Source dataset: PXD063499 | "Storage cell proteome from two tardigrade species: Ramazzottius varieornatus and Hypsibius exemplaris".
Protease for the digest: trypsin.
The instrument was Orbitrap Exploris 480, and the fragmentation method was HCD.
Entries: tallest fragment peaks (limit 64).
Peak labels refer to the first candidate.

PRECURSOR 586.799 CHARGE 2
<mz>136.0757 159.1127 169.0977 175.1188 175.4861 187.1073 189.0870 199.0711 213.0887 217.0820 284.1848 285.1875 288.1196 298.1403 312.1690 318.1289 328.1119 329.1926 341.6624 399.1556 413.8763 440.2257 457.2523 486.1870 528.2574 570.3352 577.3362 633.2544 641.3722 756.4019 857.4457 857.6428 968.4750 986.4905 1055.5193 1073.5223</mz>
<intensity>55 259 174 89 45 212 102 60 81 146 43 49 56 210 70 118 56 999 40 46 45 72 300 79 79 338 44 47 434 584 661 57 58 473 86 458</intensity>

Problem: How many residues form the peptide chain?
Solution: Peptide length = 11 residues.

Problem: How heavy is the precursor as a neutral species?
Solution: Result 1171.583 Da; calc: (m/z − 1.00728) × 2.

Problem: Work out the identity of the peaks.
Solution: a2 = 159.11, b2-H2O = 169.10, y1 = 175.12, b2 = 187.11, SE-CO internal = 189.09, SE-H2O internal = 199.07, SE internal = 217.08, TDA internal = 288.12, b3-H2O = 298.14, y3-NH3 = 312.17, SET internal = 318.13, y3 = 329.19, y4-NH3 = 440.23, y4 = 457.25, y10-H2O++ = 528.26, y5 = 570.34, y6 = 641.37, y7 = 756.40, y8 = 857.45, y9-H2O = 968.48, y9 = 986.49, y10-H2O = 1055.52, y10 = 1073.52

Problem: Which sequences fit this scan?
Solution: VSETDALQPGR (confidence 99%)

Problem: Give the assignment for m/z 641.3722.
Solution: m/z 641.3722 is due to y6, that is, the last 6 residues (ALQPGR), charge 1+.

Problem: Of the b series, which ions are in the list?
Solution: b2.

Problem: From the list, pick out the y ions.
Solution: y1, y3, y4, y5, y6, y7, y8, y9 and y10.